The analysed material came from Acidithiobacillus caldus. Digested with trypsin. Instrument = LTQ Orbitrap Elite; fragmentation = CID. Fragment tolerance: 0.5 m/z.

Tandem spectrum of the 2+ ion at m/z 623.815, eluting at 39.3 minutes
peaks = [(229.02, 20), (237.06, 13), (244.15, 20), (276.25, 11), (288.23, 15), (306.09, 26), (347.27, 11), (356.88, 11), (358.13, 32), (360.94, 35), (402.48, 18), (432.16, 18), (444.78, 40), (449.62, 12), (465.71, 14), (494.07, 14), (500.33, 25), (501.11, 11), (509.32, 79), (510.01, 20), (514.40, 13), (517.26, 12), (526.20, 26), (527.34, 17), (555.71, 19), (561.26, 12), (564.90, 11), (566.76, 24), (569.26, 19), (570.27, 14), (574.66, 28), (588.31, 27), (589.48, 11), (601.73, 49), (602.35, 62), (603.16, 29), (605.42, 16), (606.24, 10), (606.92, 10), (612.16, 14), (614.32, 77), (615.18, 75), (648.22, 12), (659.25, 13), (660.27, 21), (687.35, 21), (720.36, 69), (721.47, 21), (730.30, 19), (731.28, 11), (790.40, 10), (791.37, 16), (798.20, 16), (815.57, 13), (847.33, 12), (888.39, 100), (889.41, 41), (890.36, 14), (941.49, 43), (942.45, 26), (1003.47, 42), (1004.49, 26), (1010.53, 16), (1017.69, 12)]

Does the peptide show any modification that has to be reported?
Yes, the peptide is modified: carbamylation on the N-terminus.

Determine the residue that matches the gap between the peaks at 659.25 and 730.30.
Taking the difference yields 71.05, in agreement with alanine (A), residue mass 71.04.

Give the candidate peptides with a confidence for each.
[+43.0058]-ADMAQVADRVK
P(correct): 85%
Could also be: IDEPAPEFTAR selected as M+1, probability 5%
More than one peptide fits the precursor and some of the fragments.

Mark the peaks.
- 360.94: b3
- 432.16: b4
- 500.33: y4-17 or y9-18(2+)
- 509.32: y9(2+)
- 517.26: y4
- 566.76: y10(2+)
- 588.31: y5
- 589.48: y5 iso1
- 614.32: precursor-18(2+)
- 659.25: b6
- 687.35: y6
- 730.30: b7
- 731.28: b7 iso1
- 815.57: y7
- 1017.69: y9

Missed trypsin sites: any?
The peptide has 1, after R9.